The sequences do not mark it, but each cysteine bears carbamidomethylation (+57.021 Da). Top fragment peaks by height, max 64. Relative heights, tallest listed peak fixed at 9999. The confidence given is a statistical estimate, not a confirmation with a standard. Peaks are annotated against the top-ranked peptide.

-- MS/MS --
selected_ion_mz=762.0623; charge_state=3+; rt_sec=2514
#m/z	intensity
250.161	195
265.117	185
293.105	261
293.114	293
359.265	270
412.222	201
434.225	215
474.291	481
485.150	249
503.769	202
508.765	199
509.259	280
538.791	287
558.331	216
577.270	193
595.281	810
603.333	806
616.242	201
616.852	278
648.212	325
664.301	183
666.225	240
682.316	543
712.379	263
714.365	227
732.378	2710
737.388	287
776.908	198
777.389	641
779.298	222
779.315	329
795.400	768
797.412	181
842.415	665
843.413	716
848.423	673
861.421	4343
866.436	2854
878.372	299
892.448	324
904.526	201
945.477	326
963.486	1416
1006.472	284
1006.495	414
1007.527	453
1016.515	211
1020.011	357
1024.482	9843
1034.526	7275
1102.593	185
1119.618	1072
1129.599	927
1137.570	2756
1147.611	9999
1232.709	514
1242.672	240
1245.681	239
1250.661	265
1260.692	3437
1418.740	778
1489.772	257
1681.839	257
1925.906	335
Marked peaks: 359.265 (y3 +LVK), 474.291 (y4 +D), 603.333 (y5 +E), 732.378 (y6 +E), 861.421 (y7 +E), 1024.482 (y8 +Y), 1137.570 (y9 +I), 1250.661 (y10 +L), 1418.740 (y12 +PA), 1489.772 (y13 +A), 595.281 (b5), 682.316 (b6 +S), 795.400 (b7 +I), 866.436 (b8 +A), 963.486 (b9 +P), 1034.526 (b10 +A), 1147.611 (b11 +L), 1260.692 (b12 +I), 712.379 (b13^2 +Y), 776.908 (b14^2 +E), 1681.839 (b15 +E), 1925.906 (b17 +ED), 1020.011 (b18^2 +L), 714.365 (y6-18), 843.413 (y7-18), 1006.472 (y8-18), 577.270 (b5-18), 664.301 (b6-18), 777.389 (b7-18), 848.423 (b8-18), 945.477 (b9-18), 1016.515 (b10-18), 508.765 (b10-18^2), 509.259 (b10-17^2), 1129.599 (b11-18), 1242.672 (b12-18), 1119.618 (a11), 265.117 (YE-28 internal), 293.114 (YE internal), 558.331 (PALIY internal)
Sequences that fit:
* ENTLHSIAPALIYEEEDLVK (prob. 0.99)
Modifications: none | Calculated mass: 2283.1634 Da | Precursor mass error: +0.7 ppm | Bond coverage: 14 of 19 | Measured neutral mass: 2283.165 Da

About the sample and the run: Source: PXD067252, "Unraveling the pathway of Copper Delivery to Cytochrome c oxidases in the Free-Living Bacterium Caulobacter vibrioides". organism=Caulobacter vibrioides NA1000. The sample: strain: NA1000; material: whole cells. Protein digestion was performed with trypsin. The peptides were measured on timsTOF Pro.